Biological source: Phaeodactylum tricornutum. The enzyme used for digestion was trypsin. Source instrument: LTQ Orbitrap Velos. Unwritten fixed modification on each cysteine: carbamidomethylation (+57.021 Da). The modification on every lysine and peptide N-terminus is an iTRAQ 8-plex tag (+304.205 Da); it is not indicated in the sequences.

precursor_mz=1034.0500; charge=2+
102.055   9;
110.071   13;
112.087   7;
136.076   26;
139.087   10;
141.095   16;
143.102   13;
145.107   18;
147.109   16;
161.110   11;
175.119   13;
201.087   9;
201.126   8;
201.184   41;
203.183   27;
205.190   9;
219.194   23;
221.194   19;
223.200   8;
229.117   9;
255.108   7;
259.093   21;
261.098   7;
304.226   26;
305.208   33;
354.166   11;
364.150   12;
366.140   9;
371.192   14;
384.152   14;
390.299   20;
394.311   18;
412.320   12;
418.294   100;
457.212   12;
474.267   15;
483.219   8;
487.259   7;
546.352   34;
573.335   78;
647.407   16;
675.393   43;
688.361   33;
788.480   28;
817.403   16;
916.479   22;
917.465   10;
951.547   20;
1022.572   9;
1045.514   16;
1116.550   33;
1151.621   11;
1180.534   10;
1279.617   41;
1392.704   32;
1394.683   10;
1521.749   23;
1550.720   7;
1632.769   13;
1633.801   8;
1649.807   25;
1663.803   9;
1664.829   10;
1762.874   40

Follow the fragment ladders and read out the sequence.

Neutral precursor mass: 2066.085 Da, from m/z 1034.0500 at charge 2+.

Series: y; read from: C-terminus; start: water plus a proton (19.018):
y(n) 573.335: +554.317 = a gap of unknown composition
y(n) 688.361: +115.026 = D
y(n) 817.403: +129.042 = E
y(n) 916.479: +99.076 = V
y(n) 1045.514: +129.035 = E
y(n) 1116.550: +71.036 = A
y(n) 1279.617: +163.067 = Y
y(n) 1392.704: +113.087 = L/I
y(n) 1521.749: +129.045 = E
y(n) 1649.807: +128.058 = Q
From the last y ion up to MH+: 417.29 = L/I with the terminal +304.21

b ladder from the N-terminus, baseline proton = 1.007:
b1 418.294: +417.287 = L/I with the terminal +304.21
b2 546.352: +128.058 = Q
b3 675.393: +129.041 = E
b4 788.480: +113.087 = L/I
b5 951.547: +163.067 = Y
b6 1022.572: +71.025 = A
b7 1151.621: +129.049 = E

Sequence with mass gaps: LQELYAEVED[gap 554.317]. Each L may be isoleucine.

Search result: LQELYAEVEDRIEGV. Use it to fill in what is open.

RIEGV weighs 554.318, for the gap of 554.317.
Peptide mass: 2066.084 Da (calculated).

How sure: 98%
Marked peaks:
418.29  b1
573.34  y5
675.39  b3
1279.62  y11
546.35  b2
1116.55  y10
688.36  y6
1392.70  y12
788.48  b4
136.08  immonium Y
1649.81  y14
1521.75  y13
916.48  y8
390.30  a1
951.55  b5
817.40  y7
1045.51  y9
647.41  a3
371.19  internal QEL
1632.77  y14-NH3
364.15  internal YAE
1151.62  b7
1022.57  b6
229.12  internal EV
102.06  immonium E
201.09  internal AE
112.09  immonium R-NH3